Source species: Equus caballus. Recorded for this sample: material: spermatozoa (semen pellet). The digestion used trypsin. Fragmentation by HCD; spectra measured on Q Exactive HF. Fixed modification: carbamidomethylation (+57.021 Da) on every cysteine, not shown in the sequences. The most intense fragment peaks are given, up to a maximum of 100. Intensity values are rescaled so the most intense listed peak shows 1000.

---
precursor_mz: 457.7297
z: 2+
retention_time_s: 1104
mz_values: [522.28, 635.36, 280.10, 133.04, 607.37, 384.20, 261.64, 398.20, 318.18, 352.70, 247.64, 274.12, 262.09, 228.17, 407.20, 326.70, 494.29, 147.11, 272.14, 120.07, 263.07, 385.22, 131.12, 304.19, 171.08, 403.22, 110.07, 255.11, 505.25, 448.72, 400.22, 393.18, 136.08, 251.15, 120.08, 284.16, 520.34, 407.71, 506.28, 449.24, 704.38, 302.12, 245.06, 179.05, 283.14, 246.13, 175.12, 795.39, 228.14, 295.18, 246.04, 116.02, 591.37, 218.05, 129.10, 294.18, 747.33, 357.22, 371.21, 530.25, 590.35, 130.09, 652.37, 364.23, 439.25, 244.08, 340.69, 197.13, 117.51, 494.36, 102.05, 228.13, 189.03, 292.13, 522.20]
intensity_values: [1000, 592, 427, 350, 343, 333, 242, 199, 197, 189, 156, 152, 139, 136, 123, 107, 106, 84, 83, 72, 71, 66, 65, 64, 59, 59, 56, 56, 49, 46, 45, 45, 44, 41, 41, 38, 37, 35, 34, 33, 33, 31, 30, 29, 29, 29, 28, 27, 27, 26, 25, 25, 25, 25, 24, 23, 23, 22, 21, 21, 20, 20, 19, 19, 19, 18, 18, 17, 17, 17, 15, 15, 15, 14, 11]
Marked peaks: 120.07: y1; 280.10: y2; 393.18: y3; 400.22: y6 2+; 272.14: b2; 385.22: b3; 522.28: b4; 261.64: b4 2+; 635.36: b5; 318.18: b5 2+; 795.39: b6; 398.20: b6 2+; 102.05: y1-H2O; 262.09: y2-H2O; 255.11: b2-NH3; 505.25: b4-NH3; 357.22: a3; 494.29: a4; 607.37: a5; 448.72: parent-H2O 2+; 246.13: int. LC-CO; 251.15: int. LH; 274.12: int. LC; 364.23: int. LHL; 520.34: int. RLHL; 110.07: H immonium; 133.04: C(cam) immonium
First choice: DRLHLCT (almost certain)
Modified residues: only the fixed ones
Chemical formula: C37H63N13O12S
Explained intensity: 66%
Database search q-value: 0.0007
Protein match: Kazal-like domain-containing protein (A0A3Q2LLY5)
Order not shown by the fragments: none